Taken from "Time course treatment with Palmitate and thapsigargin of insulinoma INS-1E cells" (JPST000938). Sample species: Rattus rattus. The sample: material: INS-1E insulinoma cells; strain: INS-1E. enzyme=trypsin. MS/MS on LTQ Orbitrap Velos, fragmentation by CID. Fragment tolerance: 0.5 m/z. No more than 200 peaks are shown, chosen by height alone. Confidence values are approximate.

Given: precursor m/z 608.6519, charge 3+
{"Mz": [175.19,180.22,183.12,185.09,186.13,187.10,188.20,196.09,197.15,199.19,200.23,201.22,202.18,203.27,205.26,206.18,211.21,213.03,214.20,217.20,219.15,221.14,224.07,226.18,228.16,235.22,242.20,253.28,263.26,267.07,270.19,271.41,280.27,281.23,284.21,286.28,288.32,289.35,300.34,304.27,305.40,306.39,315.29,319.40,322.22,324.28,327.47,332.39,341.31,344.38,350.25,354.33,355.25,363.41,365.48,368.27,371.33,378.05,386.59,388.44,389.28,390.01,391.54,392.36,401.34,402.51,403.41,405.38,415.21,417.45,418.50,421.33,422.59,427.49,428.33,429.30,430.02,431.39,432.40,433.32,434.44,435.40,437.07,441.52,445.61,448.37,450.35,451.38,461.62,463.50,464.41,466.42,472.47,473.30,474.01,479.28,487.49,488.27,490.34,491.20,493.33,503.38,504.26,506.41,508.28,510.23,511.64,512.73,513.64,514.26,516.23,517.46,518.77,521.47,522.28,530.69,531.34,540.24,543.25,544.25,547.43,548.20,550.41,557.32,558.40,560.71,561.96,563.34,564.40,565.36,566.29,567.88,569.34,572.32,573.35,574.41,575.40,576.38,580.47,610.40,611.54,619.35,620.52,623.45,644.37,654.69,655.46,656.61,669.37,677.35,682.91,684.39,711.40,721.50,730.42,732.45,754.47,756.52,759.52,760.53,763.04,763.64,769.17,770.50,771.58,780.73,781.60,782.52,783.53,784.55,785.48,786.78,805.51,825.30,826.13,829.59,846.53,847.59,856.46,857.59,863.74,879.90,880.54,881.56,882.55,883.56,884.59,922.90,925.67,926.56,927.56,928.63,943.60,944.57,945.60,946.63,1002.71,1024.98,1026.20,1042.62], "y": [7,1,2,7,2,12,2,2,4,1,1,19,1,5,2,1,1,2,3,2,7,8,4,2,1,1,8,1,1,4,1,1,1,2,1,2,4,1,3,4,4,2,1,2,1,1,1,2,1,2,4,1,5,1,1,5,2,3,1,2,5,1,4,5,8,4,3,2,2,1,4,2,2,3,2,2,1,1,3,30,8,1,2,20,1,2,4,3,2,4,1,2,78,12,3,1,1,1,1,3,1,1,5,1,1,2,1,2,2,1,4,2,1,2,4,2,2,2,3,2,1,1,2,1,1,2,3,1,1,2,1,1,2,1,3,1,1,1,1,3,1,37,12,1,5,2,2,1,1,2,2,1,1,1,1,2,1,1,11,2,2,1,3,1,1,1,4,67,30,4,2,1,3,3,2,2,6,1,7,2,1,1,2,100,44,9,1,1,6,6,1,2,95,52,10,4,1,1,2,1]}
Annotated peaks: y1 +R at 175.19, y2 +L at 288.32, y3 +L at 401.34, y3++ at 201.22, y5 +QD at 644.37, y6 +D at 759.52, y7 +S at 846.53, y8 +P at 943.60, y8++ at 472.47, b1 +(itraq8)-Q at 433.32, b3 +AD at 619.35, b4 +Y at 782.52, b5 +V at 881.56, b5++ at 441.52, a1 at 405.38, b1 isotope at 434.44, b3 isotope at 620.52, y6 isotope at 760.53, b4 isotope at 783.53, y7 isotope at 847.59, b5 isotope at 882.55, y8 isotope at 944.57
Best hit: (itraq8)-QADYVPSDQDLLR - 0.99
Precursor error: -1.6 ppm | Backbone bonds with an ion: 10 of 12 | Measured neutral mass: 1822.934 Da